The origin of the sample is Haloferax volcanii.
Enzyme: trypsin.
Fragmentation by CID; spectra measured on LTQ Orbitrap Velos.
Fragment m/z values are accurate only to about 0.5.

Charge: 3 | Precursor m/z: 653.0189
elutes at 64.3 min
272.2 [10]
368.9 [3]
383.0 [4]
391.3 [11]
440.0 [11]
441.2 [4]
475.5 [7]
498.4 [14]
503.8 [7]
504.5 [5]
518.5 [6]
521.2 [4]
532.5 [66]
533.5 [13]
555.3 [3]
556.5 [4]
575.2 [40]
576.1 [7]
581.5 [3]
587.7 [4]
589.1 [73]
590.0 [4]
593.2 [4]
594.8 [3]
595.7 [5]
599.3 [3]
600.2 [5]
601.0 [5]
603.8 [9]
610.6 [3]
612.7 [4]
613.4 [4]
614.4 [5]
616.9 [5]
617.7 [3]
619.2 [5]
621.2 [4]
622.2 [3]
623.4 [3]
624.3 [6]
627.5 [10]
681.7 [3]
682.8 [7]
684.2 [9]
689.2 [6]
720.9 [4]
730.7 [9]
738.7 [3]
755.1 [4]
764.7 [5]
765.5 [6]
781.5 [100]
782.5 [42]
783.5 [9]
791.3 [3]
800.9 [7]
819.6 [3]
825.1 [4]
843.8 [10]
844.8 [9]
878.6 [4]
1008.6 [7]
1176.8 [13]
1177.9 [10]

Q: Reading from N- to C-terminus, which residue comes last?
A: Arginine (R)

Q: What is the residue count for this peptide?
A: 19 residues in total.

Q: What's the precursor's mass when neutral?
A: With 1.00728 as the proton mass, (m/z − 1.00728) × 3 = 1956.035 Da.

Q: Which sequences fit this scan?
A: MRIILHGGAGGIPGEPEPR
Assignment confidence: 0.99
Competing matches: n/a

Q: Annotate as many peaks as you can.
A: 272.2 (y2); 391.3 (y7^2); 440.0 (b8^2); 475.5 (b9^2); 498.4 (y4); 503.8 (b10^2); 532.5 (b11^2); 589.1 (b12^2); 603.8 (y18-H2O^3 or y18-NH3^3); 627.5 (b5); 684.2 (y6); 730.7 (b15^2); 764.7 (b6); 781.5 (y7); 782.5 (y7+i); 843.8 (b17^2); 878.6 (b8); 1008.6 (y10); 1176.8 (b12); 1177.9 (b12+i)

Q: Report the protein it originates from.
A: Plant-type L-asparaginase (JK351_04110, A0A8T5BZ86), residues 1 to 19 (shared; other genes: 2).

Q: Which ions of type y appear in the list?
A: y2, y4, y6, y7 and y10.

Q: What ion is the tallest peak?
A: Peak at m/z 781.5, assigned y7: the last 7 residues (PGEPEPR), charge 1+.

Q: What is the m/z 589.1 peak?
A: m/z 589.1, ion b12^2, the first 12 residues (MRIILHGGAGGI), charge 2+.